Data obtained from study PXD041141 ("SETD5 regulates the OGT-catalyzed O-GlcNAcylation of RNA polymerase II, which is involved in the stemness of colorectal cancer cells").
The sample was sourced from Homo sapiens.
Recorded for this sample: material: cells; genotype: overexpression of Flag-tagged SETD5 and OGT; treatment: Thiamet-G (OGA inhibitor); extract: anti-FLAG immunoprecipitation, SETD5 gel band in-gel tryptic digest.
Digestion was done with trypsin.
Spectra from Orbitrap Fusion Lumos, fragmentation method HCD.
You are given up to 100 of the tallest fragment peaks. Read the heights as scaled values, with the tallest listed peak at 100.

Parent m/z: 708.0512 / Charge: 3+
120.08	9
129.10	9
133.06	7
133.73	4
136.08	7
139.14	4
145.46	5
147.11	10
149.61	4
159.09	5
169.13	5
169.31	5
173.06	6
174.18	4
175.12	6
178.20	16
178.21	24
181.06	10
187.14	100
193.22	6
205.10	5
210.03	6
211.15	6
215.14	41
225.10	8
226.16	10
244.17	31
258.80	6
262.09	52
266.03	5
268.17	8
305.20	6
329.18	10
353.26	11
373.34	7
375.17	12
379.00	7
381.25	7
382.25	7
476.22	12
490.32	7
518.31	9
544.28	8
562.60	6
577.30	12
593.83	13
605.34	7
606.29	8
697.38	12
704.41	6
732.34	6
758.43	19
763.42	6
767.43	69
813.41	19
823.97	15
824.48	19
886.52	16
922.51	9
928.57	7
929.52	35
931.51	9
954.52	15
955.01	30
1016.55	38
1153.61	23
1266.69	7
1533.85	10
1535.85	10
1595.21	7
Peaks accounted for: 129.10 y1-H2O, 147.11 y1, 187.14 a2, 211.15 int LP, 215.14 b2, 225.10 int HS, 226.16 y2-H2O, 244.17 y2, 262.09 int NM(+15.99), 268.17 int LPG, 329.18 b3, 375.17 int LNM(+15.99), 381.25 int LPGL, 476.22 b4, 518.31 int PGLIH, 577.30 y10^2+, 605.34 int PGLIHS, 606.29 y5, 758.43 y14-H2O^2+, 767.43 y14^2+, 823.97 y15^2+, 824.48 y15^2+ iso1, 922.51 y17-CH4SO^2+, 929.52 y8, 954.52 y17^2+, 955.01 y17^2+ iso1, 1016.55 y9, 1153.61 y10, 1266.69 y11, 1533.85 y14
Plausible peptides:
* TLNM(+15.99)LPGLIHSPLIC(+57.02)TTPK (99%)
Bonds covered: 11 of 18
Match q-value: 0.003
Observed mass: 2121.132 Da